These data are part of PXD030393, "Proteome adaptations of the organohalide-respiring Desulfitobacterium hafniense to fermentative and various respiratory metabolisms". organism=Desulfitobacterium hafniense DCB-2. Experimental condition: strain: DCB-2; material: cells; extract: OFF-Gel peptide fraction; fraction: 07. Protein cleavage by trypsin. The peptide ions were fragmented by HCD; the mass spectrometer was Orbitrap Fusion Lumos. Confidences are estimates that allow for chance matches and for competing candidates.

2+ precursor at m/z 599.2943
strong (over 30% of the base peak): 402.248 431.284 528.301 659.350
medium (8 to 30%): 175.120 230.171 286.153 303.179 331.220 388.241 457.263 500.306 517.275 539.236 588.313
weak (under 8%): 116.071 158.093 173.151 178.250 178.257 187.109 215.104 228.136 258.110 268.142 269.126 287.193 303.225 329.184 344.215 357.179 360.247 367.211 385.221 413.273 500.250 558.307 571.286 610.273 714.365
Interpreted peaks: 158.09 y1-NH3, 175.12 y1, 187.11 int. DV-CO, 215.10 int. DV, 228.14 int. VQ, 230.17 intact tag, 258.11 int. AAD, 286.15 y2-NH3, 303.18 y2, 303.23 a1, 331.22 b1, 357.18 int. AADV, 360.25 a2, 385.22 y3-NH3, 388.24 b2, 402.25 y3, 500.25 y4-NH3, 517.28 y4, 539.24 b3, 571.29 y5-NH3, 588.31 y5, 610.27 b4, 659.35 y6
Possible identities: {"(tmt)-TGC(triox)AADVQR": "90%"}
Error: +6.8 ppm | Share of listed intensity explained: 54% | Bonds covered: 8 of 8 | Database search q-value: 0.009 | Species: Desulfitobacterium hafniense | Observed mass: 1196.574 Da | Residues whose order the peaks leave open: none